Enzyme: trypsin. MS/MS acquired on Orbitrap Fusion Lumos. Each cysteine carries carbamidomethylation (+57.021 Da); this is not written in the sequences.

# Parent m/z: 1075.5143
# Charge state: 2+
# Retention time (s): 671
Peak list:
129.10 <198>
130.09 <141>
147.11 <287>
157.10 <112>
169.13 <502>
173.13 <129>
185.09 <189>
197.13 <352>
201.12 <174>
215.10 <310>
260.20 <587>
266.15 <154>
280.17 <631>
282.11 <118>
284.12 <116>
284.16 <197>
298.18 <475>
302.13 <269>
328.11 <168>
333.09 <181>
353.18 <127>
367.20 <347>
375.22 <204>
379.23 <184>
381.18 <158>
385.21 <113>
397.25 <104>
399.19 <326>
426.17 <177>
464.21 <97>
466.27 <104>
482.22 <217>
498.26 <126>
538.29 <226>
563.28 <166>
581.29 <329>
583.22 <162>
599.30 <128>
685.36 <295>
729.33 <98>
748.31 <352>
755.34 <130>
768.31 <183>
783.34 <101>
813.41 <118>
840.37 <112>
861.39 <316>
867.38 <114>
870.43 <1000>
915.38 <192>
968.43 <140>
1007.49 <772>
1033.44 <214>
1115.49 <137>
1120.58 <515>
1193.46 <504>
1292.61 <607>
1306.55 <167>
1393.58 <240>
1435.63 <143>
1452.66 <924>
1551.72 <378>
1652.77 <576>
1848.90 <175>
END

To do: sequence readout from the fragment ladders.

The precursor, m/z 1075.5143 with charge state 2+, has neutral mass 2149.014 Da.

y ions in order from the C-terminus, measured from water plus a proton (19.018):
y1 147.11: +128.09 = K
y2 260.20: +113.09 = L/I
y3 375.22: +115.02 = D
y4 538.29: +163.07 = Y
y5 685.36: +147.07 = F
y6 813.41: +128.05 = Q
y7 870.43: +57.02 = G
y8 1007.49: +137.06 = H
y9 1120.58: +113.09 = L/I
y? 1452.66: +332.08 = an unassigned stretch
y? 1551.72: +99.06 = V
y? 1652.77: +101.05 = T
y? 1848.90: +196.13 = a gap, perhaps P + V
The gap from the last y ion to the whole peptide (MH+) is 301.12, which corresponds to a gap, perhaps D + W

For the b series, read from the N-terminus and start from a proton (1.007):
b2 215.10: +214.09 = a gap, perhaps D + V
b3 302.13: +87.03 = S
b4 399.19: +97.06 = P
b5 498.26: +99.07 = V
b6 599.30: +101.04 = T

From these steps alone: [gap 214.09]SPVTV[gap 332.08]LHGQFYDLK. Read L as L or I.

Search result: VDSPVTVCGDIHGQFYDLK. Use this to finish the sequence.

214.09 Da is VD, whose residues add up to 214.095.
332.08 Da is C[Carbamidomethyl]GD, whose residues add up to 332.079.
Peptide mass: 2149.015 Da (calculated).

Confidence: 0.99
Peak annotations: 129.10 y1-18; 130.09 y1-17; 147.11 y1; 157.10 int(SP-28); 169.13 int(PV-28); 173.13 int(VT-28); 185.09 int(SP); 197.13 int(PV); 201.12 int(VT); 215.10 b2; 260.20 y2; 266.15 int(SPV-18); 280.17 int(PVT-18); 284.12 b3-18; 284.16 int(SPV); 298.18 int(PVT); 302.13 b3; 333.09 int(CGD); 375.22 y3; 381.18 b4-18; 399.19 b4; 426.17 int(FYD); 498.26 b5; 538.29 y4; 581.29 b6-18; 599.30 b6; 685.36 y5; 813.41 y6; 870.43 y7; 1007.49 y8; 1120.58 y9; 1435.63 y12-17; 1452.66 y12; 1551.72 y13; 1652.77 y14; 1848.90 y16